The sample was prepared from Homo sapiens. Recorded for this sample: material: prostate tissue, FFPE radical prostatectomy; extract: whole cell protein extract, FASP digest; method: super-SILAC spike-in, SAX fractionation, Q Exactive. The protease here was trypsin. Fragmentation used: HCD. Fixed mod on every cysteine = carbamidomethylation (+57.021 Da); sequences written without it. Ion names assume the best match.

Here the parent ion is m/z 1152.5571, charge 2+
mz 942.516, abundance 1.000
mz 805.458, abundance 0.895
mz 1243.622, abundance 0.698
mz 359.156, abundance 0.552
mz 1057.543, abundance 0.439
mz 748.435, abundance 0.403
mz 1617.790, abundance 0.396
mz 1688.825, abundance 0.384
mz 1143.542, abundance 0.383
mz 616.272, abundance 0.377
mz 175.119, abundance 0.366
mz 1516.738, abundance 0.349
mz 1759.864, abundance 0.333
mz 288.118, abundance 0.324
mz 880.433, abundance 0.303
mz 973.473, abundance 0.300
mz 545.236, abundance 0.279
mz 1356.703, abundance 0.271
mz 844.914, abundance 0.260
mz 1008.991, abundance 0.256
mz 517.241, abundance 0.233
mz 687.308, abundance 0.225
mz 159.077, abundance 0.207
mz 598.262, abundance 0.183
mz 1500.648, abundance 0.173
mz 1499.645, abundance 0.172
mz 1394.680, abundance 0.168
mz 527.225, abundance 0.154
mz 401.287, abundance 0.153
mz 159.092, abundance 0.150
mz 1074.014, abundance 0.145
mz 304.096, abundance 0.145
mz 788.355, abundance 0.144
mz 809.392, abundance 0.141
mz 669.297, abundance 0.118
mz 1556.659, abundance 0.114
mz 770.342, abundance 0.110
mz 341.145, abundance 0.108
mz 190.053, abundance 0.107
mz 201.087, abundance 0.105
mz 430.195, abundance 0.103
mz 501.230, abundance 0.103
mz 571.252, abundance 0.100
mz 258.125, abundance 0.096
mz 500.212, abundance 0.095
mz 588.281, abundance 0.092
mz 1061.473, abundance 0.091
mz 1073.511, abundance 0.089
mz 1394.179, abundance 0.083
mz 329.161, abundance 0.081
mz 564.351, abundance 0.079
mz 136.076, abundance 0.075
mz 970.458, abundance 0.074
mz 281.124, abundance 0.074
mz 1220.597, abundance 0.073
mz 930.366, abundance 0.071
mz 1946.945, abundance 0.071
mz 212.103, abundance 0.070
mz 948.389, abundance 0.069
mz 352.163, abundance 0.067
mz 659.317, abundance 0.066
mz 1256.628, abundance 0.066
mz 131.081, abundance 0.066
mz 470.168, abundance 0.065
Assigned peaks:
131.08 a2
136.08 imm Y
159.08 b2
159.09 imm W
175.12 y1
201.09 int AE
258.13 int AW
288.12 b3
329.16 int AWA
341.15 b4-18
359.16 b4
401.29 y3
517.24 a5
527.23 b5-18
545.24 b5
564.35 y4
588.28 a6
598.26 b6-18
616.27 b6
659.32 a7
669.30 b7-18
687.31 b7
748.44 y6
770.34 b8-18
788.36 b8
805.46 y7
809.39 y13^2
844.91 y14^2
880.43 y15^2
942.52 y8
948.39 b9
973.47 y16^2
1008.99 y17^2
1057.54 y9
1061.47 b10
1073.51 y18^2
1074.01 y18^2 13C
1143.54 parent-18^2
1243.62 y10
1356.70 y11
1499.65 b13
1500.65 b13 13C
1516.74 y12
1556.66 b14
1617.79 y13
1688.83 y14
1759.86 y15
Putative peptide: SAEAWAATCIWDHGPSYLLR - confident
Modifications: only the fixed ones | Mass error: +8.8 ppm | Share of listed intensity explained: 89% | Cleavages seen: 16 of 19 | Protein: Peptidase inhibitor 15 (PI15, O43692) | Position in protein: 100-119 | Taxon: Homo sapiens | Observed mass: 2303.100 Da | Residues the ladder does not order: S1-A2, P15-S16